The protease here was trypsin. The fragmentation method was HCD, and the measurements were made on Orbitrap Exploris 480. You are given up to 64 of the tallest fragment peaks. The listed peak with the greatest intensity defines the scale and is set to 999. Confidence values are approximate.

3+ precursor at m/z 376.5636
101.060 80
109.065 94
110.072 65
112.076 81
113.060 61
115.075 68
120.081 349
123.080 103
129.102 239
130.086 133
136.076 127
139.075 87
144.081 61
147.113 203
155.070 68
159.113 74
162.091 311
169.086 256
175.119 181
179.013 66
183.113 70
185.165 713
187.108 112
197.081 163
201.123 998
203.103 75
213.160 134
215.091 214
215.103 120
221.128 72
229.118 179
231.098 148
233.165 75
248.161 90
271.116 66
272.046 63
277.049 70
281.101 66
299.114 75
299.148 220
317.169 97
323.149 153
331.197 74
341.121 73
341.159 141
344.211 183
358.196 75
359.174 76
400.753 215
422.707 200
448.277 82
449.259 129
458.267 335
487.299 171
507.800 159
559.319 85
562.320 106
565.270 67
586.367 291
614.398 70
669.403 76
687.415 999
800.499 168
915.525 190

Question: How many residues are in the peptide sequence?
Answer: 10 amino acid residues.

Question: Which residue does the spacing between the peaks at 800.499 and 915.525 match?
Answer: A difference of 115.026 is observed; it matches aspartate (D), residue mass 115.027.

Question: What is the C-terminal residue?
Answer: Lysine, written K.

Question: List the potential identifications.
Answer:
* LVDLTVRPSK (almost certain)

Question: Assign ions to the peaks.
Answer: 109.065 y2-NH3(2+) | 129.102 y1-H2O | 130.086 y1-NH3 | 147.113 y1 | 183.113 internal TV-H2O | 185.165 a2 | 187.108 internal VD-CO | 201.123 internal TV | 213.160 b2 | 215.103 internal VD | 229.118 internal DL | 331.197 y3 | 344.211 y6(2+) | 400.753 y7(2+) | 449.259 y8-H2O(2+) | 458.267 y8(2+) | 487.299 y4 | 507.800 y9(2+) | 586.367 y5 | 669.403 y6-H2O | 687.415 y6 | 800.499 y7 | 915.525 y8

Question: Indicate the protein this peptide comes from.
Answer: UDP-N-acetylglucosamine 1-carboxyvinyltransferase (C0Q91_04865, A0AB37XI62, Streptomyces albidoflavus), residues 365 to 374; it is shared, with other genes numbering 2.

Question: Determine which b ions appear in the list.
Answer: b2.

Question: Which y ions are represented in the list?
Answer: y1, y3, y4, y5, y6, y7, y8 and y9.